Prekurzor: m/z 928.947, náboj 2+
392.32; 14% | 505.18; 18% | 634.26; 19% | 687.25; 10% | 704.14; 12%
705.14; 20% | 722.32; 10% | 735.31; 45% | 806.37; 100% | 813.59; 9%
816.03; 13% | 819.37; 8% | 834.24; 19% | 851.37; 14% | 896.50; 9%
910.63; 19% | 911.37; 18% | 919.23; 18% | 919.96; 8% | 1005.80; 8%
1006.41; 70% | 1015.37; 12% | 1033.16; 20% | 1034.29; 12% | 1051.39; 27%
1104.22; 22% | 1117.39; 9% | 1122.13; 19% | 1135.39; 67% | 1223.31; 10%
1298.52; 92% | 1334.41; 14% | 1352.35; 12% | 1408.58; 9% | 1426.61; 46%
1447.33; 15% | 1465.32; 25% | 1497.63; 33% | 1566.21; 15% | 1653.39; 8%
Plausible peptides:
* SNSAAQYESIATEITSGK [high, 99%]
Formula: C77H125N21O32 | Explained intensity: 71% | Cleavages seen: 9 of 17 | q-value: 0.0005 | Precursor neutral mass: 1855.879 Da | Order not shown by the fragments: S1-A4, S9-I10, I14-K18
Marked peaks: y5 505.18 | y6 634.26 | b7-H2O 704.14 | b7-NH3 705.14 | b7 722.32 | y7 735.31 | y8 806.37 | y16-H2O(2+) 819.37 | b8-NH3 834.24 | b8 851.37 | parent-H2O(2+) 919.96 | y10 1006.41 | b10 1051.39 | y11-H2O 1117.39 | y11 1135.39 | b12 1223.31 | y12 1298.52 | b13-H2O 1334.41 | b13 1352.35 | y13-H2O 1408.58 | y13 1426.61 | y14 1497.63

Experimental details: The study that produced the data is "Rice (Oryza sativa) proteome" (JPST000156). Sample species: Oryza sativa. The sample: material: undifferentiated cultured cells; extract: tryptic digest; fraction: SCX fraction 2. Enzymatic digestion was performed using trypsin. Acquisition instrument: LTQ Orbitrap. Fragments were measured at unit resolution, so match them within 0.5 m/z.